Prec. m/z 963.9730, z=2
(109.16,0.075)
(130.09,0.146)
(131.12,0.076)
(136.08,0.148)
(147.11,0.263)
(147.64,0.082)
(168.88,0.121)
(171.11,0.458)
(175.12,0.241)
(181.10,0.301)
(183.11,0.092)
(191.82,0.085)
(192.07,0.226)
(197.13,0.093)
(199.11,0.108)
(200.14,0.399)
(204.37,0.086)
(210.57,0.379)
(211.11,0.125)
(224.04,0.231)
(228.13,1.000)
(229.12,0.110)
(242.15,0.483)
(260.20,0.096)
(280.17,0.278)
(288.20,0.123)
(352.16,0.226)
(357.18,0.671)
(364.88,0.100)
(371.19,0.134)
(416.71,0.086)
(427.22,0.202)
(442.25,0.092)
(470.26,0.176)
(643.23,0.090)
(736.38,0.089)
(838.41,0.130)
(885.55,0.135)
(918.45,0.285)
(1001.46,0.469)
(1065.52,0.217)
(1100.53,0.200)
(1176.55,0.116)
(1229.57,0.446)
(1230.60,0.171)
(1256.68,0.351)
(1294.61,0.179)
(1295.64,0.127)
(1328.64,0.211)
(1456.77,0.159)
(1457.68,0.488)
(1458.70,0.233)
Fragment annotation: [(228.13, "b2"), (357.18, "b3"), (1457.68, "y13"), (200.14, "a2"), (918.45, "y9"), (147.11, "y1"), (1065.52, "y10"), (1294.61, "y12"), (470.26, "b4"), (136.08, "imm(Y)"), (130.09, "y1-NH3"), (211.11, "b2-NH3"), (1176.55, "y11-NH3"), (260.20, "y2")]
Rank 1: NLELYTQFSGQDEAALK (99%)
Mods: none; Mass error: -2.9 ppm; Explained intensity: 37%; Observed mass: 1925.931 Da; Cleavage: one end was not made by the enzyme; Order taken from the database: N1-L2, T6-Q7, S9-A15

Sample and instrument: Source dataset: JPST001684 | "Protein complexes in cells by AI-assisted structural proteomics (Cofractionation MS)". Organism(s): Bacillus subtilis subsp. subtilis str. 168. The proteins were cleaved with trypsin. Analysis was carried out on Q Exactive.